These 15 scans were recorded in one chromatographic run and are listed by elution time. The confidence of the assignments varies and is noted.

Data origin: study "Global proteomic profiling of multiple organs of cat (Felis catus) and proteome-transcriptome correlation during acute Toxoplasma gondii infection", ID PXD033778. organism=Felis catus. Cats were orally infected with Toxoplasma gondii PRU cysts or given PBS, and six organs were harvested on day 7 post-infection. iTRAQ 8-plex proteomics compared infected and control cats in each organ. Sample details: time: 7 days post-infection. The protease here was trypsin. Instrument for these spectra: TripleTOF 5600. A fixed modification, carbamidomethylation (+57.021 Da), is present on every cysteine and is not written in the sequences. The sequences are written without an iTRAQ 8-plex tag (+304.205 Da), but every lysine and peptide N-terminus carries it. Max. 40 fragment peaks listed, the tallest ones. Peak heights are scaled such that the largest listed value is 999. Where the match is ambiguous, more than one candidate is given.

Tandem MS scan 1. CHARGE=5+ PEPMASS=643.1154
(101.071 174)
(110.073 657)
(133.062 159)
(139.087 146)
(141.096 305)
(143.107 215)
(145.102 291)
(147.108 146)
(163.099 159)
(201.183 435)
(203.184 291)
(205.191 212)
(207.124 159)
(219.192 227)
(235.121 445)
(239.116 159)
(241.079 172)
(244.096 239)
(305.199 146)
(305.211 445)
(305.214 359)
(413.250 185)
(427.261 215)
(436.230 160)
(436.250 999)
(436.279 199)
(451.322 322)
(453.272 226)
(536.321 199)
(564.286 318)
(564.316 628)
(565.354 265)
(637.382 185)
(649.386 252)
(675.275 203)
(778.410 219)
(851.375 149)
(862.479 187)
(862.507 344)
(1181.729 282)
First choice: MQVDQEEPHAEEQQQHTPAENK
Est. probability: 90%
Modified residues: only the fixed ones | Monoisotopic mass: 3210.5461 Da | From protein: Heat shock 70 kDa protein 4 (HSPA4, A0ABI7ZTF3) | Residues: 540-561 | Order not fixed by the main ion series: V3-D4, Q5-T17, P18-E20
Peak assignments:
(101.071 174) "imm Q"
(110.073 657) "imm H"
(133.062 159) "none"
(139.087 146) "none"
(141.096 305) "none"
(143.107 215) "none"
(145.102 291) "none"
(147.108 146) "none"
(163.099 159) "none"
(201.183 435) "none"
(203.184 291) "none"
(205.191 212) "none"
(207.124 159) "none"
(219.192 227) "none"
(235.121 445) "none"
(239.116 159) "none"
(241.079 172) "none"
(244.096 239) "none"
(305.199 146) "none"
(305.211 445) "none"
(305.214 359) "whole tag"
(413.250 185) "none"
(427.261 215) "none"
(436.230 160) "none"
(436.250 999) "b1"
(436.279 199) "none"
(451.322 322) "y1"
(453.272 226) "none"
(536.321 199) "a2"
(564.286 318) "none"
(564.316 628) "b2"
(565.354 265) "y2"
(637.382 185) "none"
(649.386 252) "none"
(675.275 203) "none"
(778.410 219) "b4"
(851.375 149) "none"
(862.479 187) "none"
(862.507 344) "y5"
(1181.729 282) "none"

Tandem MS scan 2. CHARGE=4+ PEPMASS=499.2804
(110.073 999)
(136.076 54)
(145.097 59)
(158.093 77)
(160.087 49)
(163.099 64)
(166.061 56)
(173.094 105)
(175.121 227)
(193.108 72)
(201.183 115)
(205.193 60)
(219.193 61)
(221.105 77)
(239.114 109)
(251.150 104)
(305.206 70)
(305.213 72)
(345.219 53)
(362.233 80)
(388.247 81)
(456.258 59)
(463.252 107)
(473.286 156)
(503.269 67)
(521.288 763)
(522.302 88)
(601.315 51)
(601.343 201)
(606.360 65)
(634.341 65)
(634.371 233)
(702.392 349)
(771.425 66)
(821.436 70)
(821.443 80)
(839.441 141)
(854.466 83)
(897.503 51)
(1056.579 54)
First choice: TDLHTALVHTQQAVR
Est. probability: 99%
Modified residues: only the fixed ones | Monoisotopic mass: 1993.1012 Da | Order not fixed by the main ion series: T1-D2, T5-L7, A13-V14
Peak assignments:
(110.073 999) "imm H"
(136.076 54) "none"
(145.097 59) "int(TA-CO)"
(158.093 77) "y1-NH3"
(160.087 49) "none"
(163.099 64) "none"
(166.061 56) "none"
(173.094 105) "int(TA)"
(175.121 227) "y1"
(193.108 72) "none"
(201.183 115) "none"
(205.193 60) "none"
(219.193 61) "none"
(221.105 77) "int(HT-H2O)"
(239.114 109) "int(HT)"
(251.150 104) "int(LH)"
(305.206 70) "none"
(305.213 72) "whole tag"
(345.219 53) "y3"
(362.233 80) "none"
(388.247 81) "none"
(456.258 59) "y4-NH3"
(463.252 107) "b6-H2O++"
(473.286 156) "y4"
(503.269 67) "b2-H2O"
(521.288 763) "b2"
(522.302 88) "none"
(601.315 51) "none"
(601.343 201) "y5"
(606.360 65) "none"
(634.341 65) "none"
(634.371 233) "b3"
(702.392 349) "y6"
(771.425 66) "b4"
(821.436 70) "y7-H2O"
(821.443 80) "none"
(839.441 141) "y7"
(854.466 83) "b5-H2O"
(897.503 51) "none"
(1056.579 54) "b7"

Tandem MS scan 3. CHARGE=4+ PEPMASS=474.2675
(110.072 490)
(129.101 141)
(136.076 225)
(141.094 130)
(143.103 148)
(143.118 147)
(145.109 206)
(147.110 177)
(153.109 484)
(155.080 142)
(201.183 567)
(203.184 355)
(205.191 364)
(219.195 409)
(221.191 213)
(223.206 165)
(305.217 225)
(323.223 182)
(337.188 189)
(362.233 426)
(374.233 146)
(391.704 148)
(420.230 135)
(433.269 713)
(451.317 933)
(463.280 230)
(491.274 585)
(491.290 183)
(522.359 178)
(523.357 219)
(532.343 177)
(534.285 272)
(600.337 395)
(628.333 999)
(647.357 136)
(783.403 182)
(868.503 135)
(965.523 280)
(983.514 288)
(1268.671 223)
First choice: QVEQGAFHELK
Est. probability: 90%
Modified residues: only the fixed ones | Monoisotopic mass: 1893.0570 Da | From protein: Integrin beta (ITGB4, A0ABI8ACR6) | Residues: 906-916 | Order not fixed by the main ion series: E3-L10
Peak assignments:
(110.072 490) "imm H"
(129.101 141) "none"
(136.076 225) "none"
(141.094 130) "none"
(143.103 148) "none"
(143.118 147) "none"
(145.109 206) "none"
(147.110 177) "none"
(153.109 484) "none"
(155.080 142) "none"
(201.183 567) "none"
(203.184 355) "none"
(205.191 364) "none"
(219.195 409) "none"
(221.191 213) "none"
(223.206 165) "none"
(305.217 225) "none"
(323.223 182) "none"
(337.188 189) "none"
(362.233 426) "none"
(374.233 146) "none"
(391.704 148) "none"
(420.230 135) "none"
(433.269 713) "b1"
(451.317 933) "y1"
(463.280 230) "none"
(491.274 585) "none"
(491.290 183) "none"
(522.359 178) "none"
(523.357 219) "none"
(532.343 177) "b2"
(534.285 272) "none"
(600.337 395) "none"
(628.333 999) "none"
(647.357 136) "none"
(783.403 182) "none"
(868.503 135) "none"
(965.523 280) "none"
(983.514 288) "none"
(1268.671 223) "none"

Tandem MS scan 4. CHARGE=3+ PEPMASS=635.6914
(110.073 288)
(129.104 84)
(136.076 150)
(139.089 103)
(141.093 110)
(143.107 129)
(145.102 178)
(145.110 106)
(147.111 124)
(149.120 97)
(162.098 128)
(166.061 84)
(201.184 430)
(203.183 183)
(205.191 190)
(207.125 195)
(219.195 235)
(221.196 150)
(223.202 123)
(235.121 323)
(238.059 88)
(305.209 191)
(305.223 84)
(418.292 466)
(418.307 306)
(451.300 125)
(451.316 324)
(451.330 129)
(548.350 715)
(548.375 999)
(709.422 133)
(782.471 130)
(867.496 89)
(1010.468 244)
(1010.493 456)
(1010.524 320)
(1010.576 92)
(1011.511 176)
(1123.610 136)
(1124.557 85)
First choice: IYQGEDLPHPK
Est. probability: 99%
Modified residues: only the fixed ones | Monoisotopic mass: 1904.0617 Da | From protein: GB1/RHD3-type G domain-containing protein (ATL3, A0ABI8AGF4) | Residues: 313-323 | Order not fixed by the main ion series: Y2-Q3, G4-E5, P8-H9
Peak assignments:
(110.073 288) "imm H"
(129.104 84) "none"
(136.076 150) "imm Y"
(139.089 103) "none"
(141.093 110) "none"
(143.107 129) "none"
(145.102 178) "none"
(145.110 106) "none"
(147.111 124) "none"
(149.120 97) "none"
(162.098 128) "none"
(166.061 84) "none"
(201.184 430) "none"
(203.183 183) "none"
(205.191 190) "none"
(207.125 195) "none"
(219.195 235) "none"
(221.196 150) "none"
(223.202 123) "none"
(235.121 323) "none"
(238.059 88) "none"
(305.209 191) "none"
(305.223 84) "none"
(418.292 466) "b1"
(418.307 306) "none"
(451.300 125) "none"
(451.316 324) "y1"
(451.330 129) "none"
(548.350 715) "none"
(548.375 999) "y2"
(709.422 133) "b3"
(782.471 130) "y4"
(867.496 89) "none"
(1010.468 244) "none"
(1010.493 456) "none"
(1010.524 320) "b6"
(1010.576 92) "y6"
(1011.511 176) "none"
(1123.610 136) "b7"
(1124.557 85) "none"

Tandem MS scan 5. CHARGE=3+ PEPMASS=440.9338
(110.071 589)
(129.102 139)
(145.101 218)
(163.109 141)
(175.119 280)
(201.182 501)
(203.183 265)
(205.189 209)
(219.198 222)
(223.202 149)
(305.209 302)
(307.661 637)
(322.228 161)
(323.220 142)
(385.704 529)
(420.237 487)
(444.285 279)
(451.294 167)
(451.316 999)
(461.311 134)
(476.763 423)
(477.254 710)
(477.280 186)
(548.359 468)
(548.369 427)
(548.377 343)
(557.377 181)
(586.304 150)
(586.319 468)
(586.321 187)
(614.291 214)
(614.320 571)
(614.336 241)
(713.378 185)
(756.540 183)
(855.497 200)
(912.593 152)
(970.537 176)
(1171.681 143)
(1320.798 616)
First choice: RLPLQFSR
Est. probability: 55%
Peak assignments:
(110.071 589) "none"
(129.102 139) "none"
(145.101 218) "none"
(163.109 141) "none"
(175.119 280) "y1"
(201.182 501) "none"
(203.183 265) "none"
(205.189 209) "none"
(219.198 222) "none"
(223.202 149) "none"
(305.209 302) "none"
(307.661 637) "none"
(322.228 161) "none"
(323.220 142) "none"
(385.704 529) "none"
(420.237 487) "none"
(444.285 279) "none"
(451.294 167) "none"
(451.316 999) "none"
(461.311 134) "b1"
(476.763 423) "none"
(477.254 710) "none"
(477.280 186) "none"
(548.359 468) "none"
(548.369 427) "none"
(548.377 343) "none"
(557.377 181) "b2-NH3"
(586.304 150) "none"
(586.319 468) "none"
(586.321 187) "none"
(614.291 214) "none"
(614.320 571) "none"
(614.336 241) "none"
(713.378 185) "none"
(756.540 183) "none"
(855.497 200) "none"
(912.593 152) "b5"
(970.537 176) "none"
(1171.681 143) "none"
(1320.798 616) "p"

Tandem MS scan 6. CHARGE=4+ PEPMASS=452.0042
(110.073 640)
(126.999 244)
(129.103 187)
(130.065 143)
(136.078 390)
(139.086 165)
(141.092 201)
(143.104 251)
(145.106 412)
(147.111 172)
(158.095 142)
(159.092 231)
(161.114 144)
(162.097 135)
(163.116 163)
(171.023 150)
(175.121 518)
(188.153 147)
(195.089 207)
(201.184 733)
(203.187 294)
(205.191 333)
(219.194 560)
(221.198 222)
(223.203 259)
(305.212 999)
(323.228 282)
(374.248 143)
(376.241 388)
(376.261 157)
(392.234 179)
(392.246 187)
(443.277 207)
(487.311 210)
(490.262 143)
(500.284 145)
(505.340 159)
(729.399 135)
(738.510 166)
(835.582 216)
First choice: SLFVGHMDYK
Est. probability: 45%
Peak assignments:
(110.073 640) "imm H"
(126.999 244) "none"
(129.103 187) "none"
(130.065 143) "none"
(136.078 390) "imm Y"
(139.086 165) "none"
(141.092 201) "none"
(143.104 251) "none"
(145.106 412) "none"
(147.111 172) "none"
(158.095 142) "none"
(159.092 231) "none"
(161.114 144) "none"
(162.097 135) "none"
(163.116 163) "none"
(171.023 150) "none"
(175.121 518) "none"
(188.153 147) "none"
(195.089 207) "none"
(201.184 733) "none"
(203.187 294) "none"
(205.191 333) "none"
(219.194 560) "none"
(221.198 222) "none"
(223.203 259) "none"
(305.212 999) "whole tag"
(323.228 282) "none"
(374.248 143) "none"
(376.241 388) "none"
(376.261 157) "none"
(392.234 179) "none"
(392.246 187) "b1"
(443.277 207) "none"
(487.311 210) "b2-H2O"
(490.262 143) "y5-H2O++"
(500.284 145) "none"
(505.340 159) "none"
(729.399 135) "y3"
(738.510 166) "none"
(835.582 216) "none"

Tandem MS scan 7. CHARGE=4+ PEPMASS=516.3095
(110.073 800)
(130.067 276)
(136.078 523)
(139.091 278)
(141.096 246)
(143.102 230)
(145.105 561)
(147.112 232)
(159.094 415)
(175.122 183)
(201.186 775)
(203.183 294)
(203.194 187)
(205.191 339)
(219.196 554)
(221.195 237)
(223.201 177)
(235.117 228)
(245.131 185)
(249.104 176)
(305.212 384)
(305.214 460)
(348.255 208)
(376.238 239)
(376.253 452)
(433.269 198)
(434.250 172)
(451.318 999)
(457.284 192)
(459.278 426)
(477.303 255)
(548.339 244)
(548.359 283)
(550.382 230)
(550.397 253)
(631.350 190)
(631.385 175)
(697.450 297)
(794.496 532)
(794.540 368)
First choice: ATATQLLQHPFVK
Est. probability: 99%
Modified residues: only the fixed ones | Monoisotopic mass: 2061.2196 Da | From protein: non-specific serine/threonine protein kinase (STK4, A0ABI7Y8A7) | Residues: 349-361 | Order not fixed by the main ion series: T4-H9
Peak assignments:
(110.073 800) "imm H"
(130.067 276) "none"
(136.078 523) "none"
(139.091 278) "none"
(141.096 246) "none"
(143.102 230) "none"
(145.105 561) "none"
(147.112 232) "none"
(159.094 415) "none"
(175.122 183) "none"
(201.186 775) "none"
(203.183 294) "none"
(203.194 187) "none"
(205.191 339) "none"
(219.196 554) "none"
(221.195 237) "none"
(223.201 177) "none"
(235.117 228) "none"
(245.131 185) "none"
(249.104 176) "none"
(305.212 384) "whole tag"
(305.214 460) "none"
(348.255 208) "a1"
(376.238 239) "none"
(376.253 452) "b1"
(433.269 198) "none"
(434.250 172) "none"
(451.318 999) "y1"
(457.284 192) "none"
(459.278 426) "b2-H2O"
(477.303 255) "b2"
(548.339 244) "b3"
(548.359 283) "none"
(550.382 230) "y2"
(550.397 253) "none"
(631.350 190) "none"
(631.385 175) "none"
(697.450 297) "y3"
(794.496 532) "y4"
(794.540 368) "none"

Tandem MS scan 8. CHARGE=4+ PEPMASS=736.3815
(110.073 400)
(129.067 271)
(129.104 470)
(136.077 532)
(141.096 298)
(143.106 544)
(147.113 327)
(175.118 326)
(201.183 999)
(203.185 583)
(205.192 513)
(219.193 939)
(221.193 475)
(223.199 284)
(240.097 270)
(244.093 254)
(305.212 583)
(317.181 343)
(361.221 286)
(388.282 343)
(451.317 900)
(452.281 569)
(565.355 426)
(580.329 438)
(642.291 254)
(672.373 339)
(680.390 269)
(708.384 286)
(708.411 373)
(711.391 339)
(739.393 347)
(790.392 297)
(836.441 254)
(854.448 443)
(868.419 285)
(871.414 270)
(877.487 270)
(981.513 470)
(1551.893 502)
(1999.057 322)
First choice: FGTEELFKDEATDGGGDNK
Est. probability: 90%
Modified residues: only the fixed ones | Monoisotopic mass: 2941.5073 Da | From protein: DNA helicase (CHD4, A0ABI7Y6I7) | Residues: 1221-1239 | Order not fixed by the main ion series: G2-E4, F7-G16
Peak assignments:
(110.073 400) "none"
(129.067 271) "none"
(129.104 470) "none"
(136.077 532) "none"
(141.096 298) "none"
(143.106 544) "none"
(147.113 327) "none"
(175.118 326) "none"
(201.183 999) "none"
(203.185 583) "none"
(205.192 513) "none"
(219.193 939) "none"
(221.193 475) "none"
(223.199 284) "none"
(240.097 270) "none"
(244.093 254) "none"
(305.212 583) "whole tag"
(317.181 343) "none"
(361.221 286) "none"
(388.282 343) "none"
(451.317 900) "y1"
(452.281 569) "b1"
(565.355 426) "y2"
(580.329 438) "none"
(642.291 254) "none"
(672.373 339) "none"
(680.390 269) "y3"
(708.384 286) "none"
(708.411 373) "none"
(711.391 339) "a4"
(739.393 347) "b4"
(790.392 297) "none"
(836.441 254) "none"
(854.448 443) "none"
(868.419 285) "b5"
(871.414 270) "none"
(877.487 270) "none"
(981.513 470) "b6"
(1551.893 502) "none"
(1999.057 322) "none"

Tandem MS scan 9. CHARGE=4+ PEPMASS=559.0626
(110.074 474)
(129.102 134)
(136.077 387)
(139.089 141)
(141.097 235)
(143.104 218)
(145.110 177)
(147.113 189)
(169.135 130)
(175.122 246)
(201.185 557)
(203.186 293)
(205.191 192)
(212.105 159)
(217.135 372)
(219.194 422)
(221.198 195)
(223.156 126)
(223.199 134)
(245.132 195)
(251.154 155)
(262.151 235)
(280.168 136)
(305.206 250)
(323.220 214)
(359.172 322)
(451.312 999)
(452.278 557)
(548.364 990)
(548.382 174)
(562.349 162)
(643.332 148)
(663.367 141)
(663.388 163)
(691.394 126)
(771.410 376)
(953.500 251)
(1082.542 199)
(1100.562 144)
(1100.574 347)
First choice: FPNIQFAYRDPEK
Est. probability: 90%
Modified residues: only the fixed ones | Monoisotopic mass: 2232.2153 Da | From protein: Structural maintenance of chromosomes protein (SMC2, A0ABI7WPC4) | Residues: 503-515 | Order not fixed by the main ion series: P2-N3, I4-E12
Peak assignments:
(110.074 474) "none"
(129.102 134) "none"
(136.077 387) "imm Y"
(139.089 141) "none"
(141.097 235) "none"
(143.104 218) "none"
(145.110 177) "none"
(147.113 189) "none"
(169.135 130) "none"
(175.122 246) "none"
(201.185 557) "none"
(203.186 293) "none"
(205.191 192) "none"
(212.105 159) "none"
(217.135 372) "none"
(219.194 422) "none"
(221.198 195) "none"
(223.156 126) "none"
(223.199 134) "none"
(245.132 195) "none"
(251.154 155) "none"
(262.151 235) "none"
(280.168 136) "none"
(305.206 250) "none"
(323.220 214) "none"
(359.172 322) "none"
(451.312 999) "y1"
(452.278 557) "b1"
(548.364 990) "none"
(548.382 174) "none"
(562.349 162) "y2-H2O"
(643.332 148) "none"
(663.367 141) "b3"
(663.388 163) "none"
(691.394 126) "none"
(771.410 376) "none"
(953.500 251) "none"
(1082.542 199) "none"
(1100.562 144) "none"
(1100.574 347) "none"

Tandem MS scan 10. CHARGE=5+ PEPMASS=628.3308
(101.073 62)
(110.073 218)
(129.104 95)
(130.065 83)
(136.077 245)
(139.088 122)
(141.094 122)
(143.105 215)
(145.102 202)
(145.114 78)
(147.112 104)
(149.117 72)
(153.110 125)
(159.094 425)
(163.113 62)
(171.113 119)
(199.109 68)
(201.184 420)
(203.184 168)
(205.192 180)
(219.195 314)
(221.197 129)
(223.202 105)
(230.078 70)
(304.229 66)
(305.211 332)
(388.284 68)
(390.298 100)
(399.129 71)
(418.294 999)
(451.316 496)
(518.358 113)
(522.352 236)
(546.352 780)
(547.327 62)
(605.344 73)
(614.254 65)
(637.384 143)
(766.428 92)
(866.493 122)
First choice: LQPTWNDLGDKYNSMEDAK
Est. probability: 90%
Modified residues: only the fixed ones | Monoisotopic mass: 3136.6267 Da | From protein: protein disulfide-isomerase (TXNDC5, A0ABI7XHH0) | Residues: 98-116 | Order not fixed by the main ion series: P3-M15
Peak assignments:
(101.073 62) "none"
(110.073 218) "none"
(129.104 95) "none"
(130.065 83) "none"
(136.077 245) "imm Y"
(139.088 122) "none"
(141.094 122) "none"
(143.105 215) "none"
(145.102 202) "none"
(145.114 78) "none"
(147.112 104) "none"
(149.117 72) "none"
(153.110 125) "none"
(159.094 425) "imm W"
(163.113 62) "none"
(171.113 119) "int(LG)"
(199.109 68) "int(PT)"
(201.184 420) "none"
(203.184 168) "none"
(205.192 180) "none"
(219.195 314) "none"
(221.197 129) "none"
(223.202 105) "none"
(230.078 70) "int(ND)"
(304.229 66) "none"
(305.211 332) "whole tag"
(388.284 68) "none"
(390.298 100) "a1"
(399.129 71) "none"
(418.294 999) "b1"
(451.316 496) "y1"
(518.358 113) "a2"
(522.352 236) "y2"
(546.352 780) "b2"
(547.327 62) "none"
(605.344 73) "none"
(614.254 65) "int(PTWND)"
(637.384 143) "y3"
(766.428 92) "y4"
(866.493 122) "none"

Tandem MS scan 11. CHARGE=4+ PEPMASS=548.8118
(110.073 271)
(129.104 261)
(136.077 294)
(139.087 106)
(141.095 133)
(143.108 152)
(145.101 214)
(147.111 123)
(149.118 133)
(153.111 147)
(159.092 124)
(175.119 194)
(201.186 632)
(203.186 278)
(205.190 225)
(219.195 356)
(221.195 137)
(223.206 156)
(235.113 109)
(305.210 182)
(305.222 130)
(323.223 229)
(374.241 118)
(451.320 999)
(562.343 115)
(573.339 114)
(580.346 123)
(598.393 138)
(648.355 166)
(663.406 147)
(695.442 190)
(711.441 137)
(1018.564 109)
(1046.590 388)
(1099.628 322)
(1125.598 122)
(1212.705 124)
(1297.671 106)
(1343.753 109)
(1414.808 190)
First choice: SLGTMPPHVFAIADK
Est. probability: 90%
Modified residues: only the fixed ones | Monoisotopic mass: 2191.2285 Da | From protein: Unconventional myosin-VI (MYO6, A0ABI7XDY8) | Residues: 119-133 | Order not fixed by the main ion series: S1-G3, M5-H8, V9-D14
Peak assignments:
(110.073 271) "imm H"
(129.104 261) "none"
(136.077 294) "none"
(139.087 106) "none"
(141.095 133) "none"
(143.108 152) "none"
(145.101 214) "none"
(147.111 123) "none"
(149.118 133) "none"
(153.111 147) "none"
(159.092 124) "none"
(175.119 194) "none"
(201.186 632) "none"
(203.186 278) "none"
(205.190 225) "none"
(219.195 356) "none"
(221.195 137) "none"
(223.206 156) "none"
(235.113 109) "none"
(305.210 182) "none"
(305.222 130) "none"
(323.223 229) "none"
(374.241 118) "none"
(451.320 999) "y1"
(562.343 115) "b3"
(573.339 114) "none"
(580.346 123) "none"
(598.393 138) "none"
(648.355 166) "none"
(663.406 147) "b4"
(695.442 190) "none"
(711.441 137) "none"
(1018.564 109) "none"
(1046.590 388) "none"
(1099.628 322) "none"
(1125.598 122) "b8"
(1212.705 124) "none"
(1297.671 106) "none"
(1343.753 109) "none"
(1414.808 190) "none"

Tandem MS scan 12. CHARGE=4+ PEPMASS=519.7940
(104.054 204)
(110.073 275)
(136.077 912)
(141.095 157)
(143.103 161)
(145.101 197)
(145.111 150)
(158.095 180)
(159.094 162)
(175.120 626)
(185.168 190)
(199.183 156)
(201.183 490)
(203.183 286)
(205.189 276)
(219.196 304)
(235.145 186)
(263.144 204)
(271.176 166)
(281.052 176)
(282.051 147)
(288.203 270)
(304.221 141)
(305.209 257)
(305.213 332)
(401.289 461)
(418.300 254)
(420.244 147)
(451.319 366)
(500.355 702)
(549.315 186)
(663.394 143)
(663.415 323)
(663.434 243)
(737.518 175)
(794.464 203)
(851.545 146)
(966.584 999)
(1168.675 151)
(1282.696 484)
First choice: KNDMANMYVLLR
Est. probability: 99%
Modified residues: only the fixed ones | Monoisotopic mass: 2075.1481 Da | From protein: Cullin family profile domain-containing protein (CUL2, A0ABI7XTT1) | Residues: 291-302 | Order not fixed by the main ion series: none
Peak assignments:
(104.054 204) "imm M"
(110.073 275) "none"
(136.077 912) "imm Y"
(141.095 157) "none"
(143.103 161) "none"
(145.101 197) "none"
(145.111 150) "none"
(158.095 180) "y1-NH3"
(159.094 162) "none"
(175.120 626) "y1"
(185.168 190) "none"
(199.183 156) "none"
(201.183 490) "none"
(203.183 286) "none"
(205.189 276) "none"
(219.196 304) "none"
(235.145 186) "none"
(263.144 204) "none"
(271.176 166) "y2-NH3"
(281.052 176) "none"
(282.051 147) "none"
(288.203 270) "y2"
(304.221 141) "none"
(305.209 257) "none"
(305.213 332) "whole tag"
(401.289 461) "y3"
(418.300 254) "none"
(420.244 147) "none"
(451.319 366) "none"
(500.355 702) "y4"
(549.315 186) "b4++"
(663.394 143) "none"
(663.415 323) "y5"
(663.434 243) "none"
(737.518 175) "b1"
(794.464 203) "y6"
(851.545 146) "b2"
(966.584 999) "b3"
(1168.675 151) "b5"
(1282.696 484) "b6"

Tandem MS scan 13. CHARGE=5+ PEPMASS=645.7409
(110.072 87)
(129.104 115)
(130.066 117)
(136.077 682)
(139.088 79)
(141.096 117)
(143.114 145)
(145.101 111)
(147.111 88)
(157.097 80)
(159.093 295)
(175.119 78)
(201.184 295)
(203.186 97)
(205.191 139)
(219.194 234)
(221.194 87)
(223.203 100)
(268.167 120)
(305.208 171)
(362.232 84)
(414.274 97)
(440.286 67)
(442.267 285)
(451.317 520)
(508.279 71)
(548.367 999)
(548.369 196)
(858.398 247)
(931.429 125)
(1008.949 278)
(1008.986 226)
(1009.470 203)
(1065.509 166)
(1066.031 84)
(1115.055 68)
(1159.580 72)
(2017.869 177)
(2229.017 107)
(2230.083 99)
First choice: HWDDVETFQARPDDIVIATYPK
Est. probability: 90%
Modified residues: only the fixed ones | Monoisotopic mass: 3223.6763 Da | From protein: Sulfotransferase (SULT1E1, A0A1D6VC49) | Residues: 29-50 | Order not fixed by the main ion series: W2-D4, V5-D14, I17-Y20
Peak assignments:
(110.072 87) "imm H"
(129.104 115) "none"
(130.066 117) "none"
(136.077 682) "imm Y"
(139.088 79) "none"
(141.096 117) "none"
(143.114 145) "none"
(145.101 111) "none"
(147.111 88) "none"
(157.097 80) "none"
(159.093 295) "imm W"
(175.119 78) "none"
(201.184 295) "none"
(203.186 97) "none"
(205.191 139) "none"
(219.194 234) "none"
(221.194 87) "none"
(223.203 100) "none"
(268.167 120) "none"
(305.208 171) "none"
(362.232 84) "none"
(414.274 97) "a1"
(440.286 67) "none"
(442.267 285) "b1"
(451.317 520) "y1"
(508.279 71) "none"
(548.367 999) "none"
(548.369 196) "y2"
(858.398 247) "b4"
(931.429 125) "none"
(1008.949 278) "none"
(1008.986 226) "b14++"
(1009.470 203) "none"
(1065.509 166) "b15++"
(1066.031 84) "none"
(1115.055 68) "b16++"
(1159.580 72) "none"
(2017.869 177) "none"
(2229.017 107) "none"
(2230.083 99) "none"

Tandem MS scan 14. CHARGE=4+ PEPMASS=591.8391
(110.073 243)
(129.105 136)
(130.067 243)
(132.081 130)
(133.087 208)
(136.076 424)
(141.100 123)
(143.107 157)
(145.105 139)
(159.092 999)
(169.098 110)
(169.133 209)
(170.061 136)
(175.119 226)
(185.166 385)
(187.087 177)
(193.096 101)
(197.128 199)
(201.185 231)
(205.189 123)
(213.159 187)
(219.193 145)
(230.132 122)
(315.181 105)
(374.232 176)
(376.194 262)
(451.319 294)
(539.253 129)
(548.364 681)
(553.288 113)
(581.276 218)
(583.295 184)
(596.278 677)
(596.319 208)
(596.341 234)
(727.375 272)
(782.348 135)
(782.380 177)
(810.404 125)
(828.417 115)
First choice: SFGMTPVLPAFAGHVPK
Est. probability: 90%
Modified residues: only the fixed ones | Monoisotopic mass: 2363.3285 Da | From protein: N-acetyl-alpha-glucosaminidase (NAGLU, A0ABI7X4W2) | Residues: 235-251 | Order not fixed by the main ion series: S1-G3, P6-V15
Peak assignments:
(110.073 243) "imm H"
(129.105 136) "none"
(130.067 243) "none"
(132.081 130) "none"
(133.087 208) "none"
(136.076 424) "none"
(141.100 123) "none"
(143.107 157) "none"
(145.105 139) "none"
(159.092 999) "none"
(169.098 110) "none"
(169.133 209) "none"
(170.061 136) "none"
(175.119 226) "none"
(185.166 385) "none"
(187.087 177) "none"
(193.096 101) "none"
(197.128 199) "none"
(201.185 231) "none"
(205.189 123) "none"
(213.159 187) "none"
(219.193 145) "none"
(230.132 122) "none"
(315.181 105) "none"
(374.232 176) "none"
(376.194 262) "none"
(451.319 294) "y1"
(539.253 129) "none"
(548.364 681) "y2"
(553.288 113) "none"
(581.276 218) "none"
(583.295 184) "none"
(596.278 677) "none"
(596.319 208) "none"
(596.341 234) "b3"
(727.375 272) "b4"
(782.348 135) "none"
(782.380 177) "none"
(810.404 125) "b5-H2O"
(828.417 115) "b5"

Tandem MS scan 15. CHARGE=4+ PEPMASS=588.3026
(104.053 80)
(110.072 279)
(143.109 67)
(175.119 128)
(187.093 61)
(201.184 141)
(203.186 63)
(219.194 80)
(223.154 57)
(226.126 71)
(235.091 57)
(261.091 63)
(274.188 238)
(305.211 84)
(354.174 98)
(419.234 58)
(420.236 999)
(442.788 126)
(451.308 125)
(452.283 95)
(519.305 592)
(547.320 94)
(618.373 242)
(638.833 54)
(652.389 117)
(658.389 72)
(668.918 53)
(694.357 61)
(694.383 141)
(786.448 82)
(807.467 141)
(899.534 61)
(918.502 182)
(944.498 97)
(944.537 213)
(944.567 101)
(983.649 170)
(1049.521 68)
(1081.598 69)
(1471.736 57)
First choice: FSLHEMLNEMSEFK
Est. probability: 90%
Modified residues: only the fixed ones | Monoisotopic mass: 2349.1958 Da | From protein: AMP deaminase (AMPD3, A0ABI7YFY0) | Residues: 323-336 | Order not fixed by the main ion series: S2-L3, H4-E5, L7-N8, E9-F13
Peak assignments:
(104.053 80) "imm M"
(110.072 279) "imm H"
(143.109 67) "none"
(175.119 128) "none"
(187.093 61) "none"
(201.184 141) "none"
(203.186 63) "none"
(219.194 80) "none"
(223.154 57) "none"
(226.126 71) "none"
(235.091 57) "none"
(261.091 63) "none"
(274.188 238) "none"
(305.211 84) "whole tag"
(354.174 98) "none"
(419.234 58) "none"
(420.236 999) "none"
(442.788 126) "none"
(451.308 125) "y1"
(452.283 95) "b1"
(519.305 592) "none"
(547.320 94) "none"
(618.373 242) "none"
(638.833 54) "b8++"
(652.389 117) "b3"
(658.389 72) "none"
(668.918 53) "none"
(694.357 61) "b9-H2O++"
(694.383 141) "none"
(786.448 82) "none"
(807.467 141) "none"
(899.534 61) "none"
(918.502 182) "b5"
(944.498 97) "none"
(944.537 213) "none"
(944.567 101) "none"
(983.649 170) "none"
(1049.521 68) "b6"
(1081.598 69) "none"
(1471.736 57) "none"